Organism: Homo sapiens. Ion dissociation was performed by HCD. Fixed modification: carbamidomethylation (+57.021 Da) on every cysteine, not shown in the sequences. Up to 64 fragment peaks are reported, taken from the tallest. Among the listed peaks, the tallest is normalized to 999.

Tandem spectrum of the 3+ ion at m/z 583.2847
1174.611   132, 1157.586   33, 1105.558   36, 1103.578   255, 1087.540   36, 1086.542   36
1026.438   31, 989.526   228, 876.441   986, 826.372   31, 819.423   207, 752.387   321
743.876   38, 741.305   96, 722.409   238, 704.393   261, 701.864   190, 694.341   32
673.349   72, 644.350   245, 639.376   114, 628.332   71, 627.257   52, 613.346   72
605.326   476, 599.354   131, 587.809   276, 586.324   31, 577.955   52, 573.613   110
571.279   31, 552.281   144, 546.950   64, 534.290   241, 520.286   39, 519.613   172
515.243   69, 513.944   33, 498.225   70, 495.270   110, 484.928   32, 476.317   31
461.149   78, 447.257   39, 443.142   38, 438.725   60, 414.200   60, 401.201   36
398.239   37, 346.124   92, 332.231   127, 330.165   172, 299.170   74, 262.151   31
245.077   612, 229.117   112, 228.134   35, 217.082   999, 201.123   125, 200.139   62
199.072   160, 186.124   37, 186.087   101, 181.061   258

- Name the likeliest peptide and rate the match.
  DETDLANLGDVASDGKK [99%]

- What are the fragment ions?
  332.23 is y(3) +GKK; 447.26 is y(4) +D; 534.29 is y(5) +S; 605.33 is y(6) +A; 704.39 is y(7) +V; 819.42 is y(8) +D; 876.44 is y(9) +G; 438.73 is y(9)++; 989.53 is y(10) +L; 495.27 is y(10)++; 1103.58 is y(11) +N; 552.28 is y(11)++; 1174.61 is y(12) +A; 587.81 is y(12)++; 644.35 is y(13)++ +L; 701.86 is y(14)++ +D; 752.39 is y(15)++ +T; 245.08 is b(2) +DE; 346.12 is b(3) +T; 461.15 is b(4) +D; 1086.54 is y(11)-NH3; 1157.59 is y(12)-NH3; 743.88 is y(15)-NH3++; 443.14 is b(4)-H2O; 627.26 is b(6)-H2O; 741.31 is b(7)-H2O; 1026.44 is b(10)-H2O; 217.08 is a(2); 186.09 is internal AN; 186.12 is internal GK; 200.14 is internal NL-CO; 201.12 is internal DL-CO; 228.13 is internal NL; 229.12 is internal DL; 299.17 is internal LAN; 330.17 is internal TDL; 401.20 is internal TDLA; 414.20 is internal DLAN; 1087.54 is y(11)-NH3 M+1

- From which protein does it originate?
  Matrin-3 (MATR3, P43243), residues 677 to 693.

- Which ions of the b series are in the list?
  b2, b3 and b4.

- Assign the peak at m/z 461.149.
  The ion observed at m/z 461.149 is b(4). It represents the first 4 residues (DETD), charge 1+.